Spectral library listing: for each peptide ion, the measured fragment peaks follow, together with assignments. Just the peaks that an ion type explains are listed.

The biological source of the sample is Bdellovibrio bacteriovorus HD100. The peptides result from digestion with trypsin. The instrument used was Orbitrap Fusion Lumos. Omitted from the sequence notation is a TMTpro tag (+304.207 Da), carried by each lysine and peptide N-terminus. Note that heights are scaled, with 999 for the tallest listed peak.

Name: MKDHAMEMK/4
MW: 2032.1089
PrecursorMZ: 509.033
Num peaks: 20
110.071 247 imm H
203.085 14 internal AM
209.103 11 internal HA
233.095 25 internal ME-CO
261.090 19 internal ME
374.219 433 b4³⁺
397.898 167 b5³⁺
434.782 91 b2²⁺
451.320 268 y1
484.593 32 b7³⁺
492.296 999 b3²⁺
560.825 245 b4²⁺
582.360 247 y2
596.344 80 b5²⁺
661.867 16 b6²⁺
693.393 46 y3-H2O
711.403 155 y3
726.385 30 b7²⁺
842.443 108 y4
913.481 33 y5
Match confidence: 0.99